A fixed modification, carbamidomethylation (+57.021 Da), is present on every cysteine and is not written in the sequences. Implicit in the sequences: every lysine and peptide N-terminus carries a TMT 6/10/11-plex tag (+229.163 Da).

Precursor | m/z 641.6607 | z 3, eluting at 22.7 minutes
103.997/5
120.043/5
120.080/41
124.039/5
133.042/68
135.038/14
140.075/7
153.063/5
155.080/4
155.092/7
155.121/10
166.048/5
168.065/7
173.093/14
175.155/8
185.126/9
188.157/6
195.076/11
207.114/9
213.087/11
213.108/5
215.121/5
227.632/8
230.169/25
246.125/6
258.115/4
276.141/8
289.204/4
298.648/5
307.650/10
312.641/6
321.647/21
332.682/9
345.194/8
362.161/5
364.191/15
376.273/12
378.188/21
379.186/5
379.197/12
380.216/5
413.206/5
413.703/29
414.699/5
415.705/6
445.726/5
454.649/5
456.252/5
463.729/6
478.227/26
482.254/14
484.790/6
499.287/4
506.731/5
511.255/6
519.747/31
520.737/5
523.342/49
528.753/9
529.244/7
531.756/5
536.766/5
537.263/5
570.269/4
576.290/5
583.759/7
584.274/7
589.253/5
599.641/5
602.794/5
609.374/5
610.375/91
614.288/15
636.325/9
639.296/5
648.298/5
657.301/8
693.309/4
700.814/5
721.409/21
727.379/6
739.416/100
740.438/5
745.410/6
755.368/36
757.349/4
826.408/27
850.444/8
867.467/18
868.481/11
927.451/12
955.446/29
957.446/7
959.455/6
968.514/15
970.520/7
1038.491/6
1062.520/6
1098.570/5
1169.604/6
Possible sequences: {"DHCLAETQESFK": "almost certain, 99%"}
Calculated monoisotopic mass: 1921.9610 Da | Mass error: -0.4 ppm | Cleavages seen: 11 of 11 | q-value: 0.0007 | Protein: heme oxygenase (biliverdin-producing) (HaLaN_10616, A0A699YXZ7) | Protein positions: 87-98
Peak annotations:
m/z 739.416: y4
m/z 610.375: y3
m/z 133.042: C(cam) immonium
m/z 523.342: y2
m/z 120.080: F immonium
m/z 755.368: b4
m/z 519.747: b7-18(2+)
m/z 955.446: b6
m/z 413.703: b5(2+)
m/z 826.408: b5
m/z 478.227: b6(2+)
m/z 230.169: intact tag
m/z 321.647: b3(2+)
m/z 721.409: y4-18
m/z 378.188: b4(2+)
m/z 867.467: y5
m/z 968.514: y6
m/z 614.288: a3
m/z 482.254: b2
m/z 927.451: a6
m/z 376.273: y1
m/z 528.753: b7(2+)
m/z 185.126: internal-LA
m/z 657.301: b9(2+)
m/z 850.444: y5-17
m/z 345.194: b1
m/z 584.274: b8-17(2+)
m/z 1038.491: b7-18
m/z 312.641: b3-18(2+)
m/z 576.290: y8-17(2+)
m/z 700.814: b10(2+)
m/z 648.298: b9-18(2+)

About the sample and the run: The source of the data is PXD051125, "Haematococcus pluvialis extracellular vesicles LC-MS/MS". Conditions of this sample: organism: Haematococcus pluvialis; material: extracellular vesicles from culture medium; treatment: high light (350 µmol/m2/s) and sodium acetate (45 mM) stress; extract: exosome protein extraction kit, tryptic peptides; method: TMT labelling, HPLC fractionation, LC-MS/MS. The proteins had been digested by trypsin.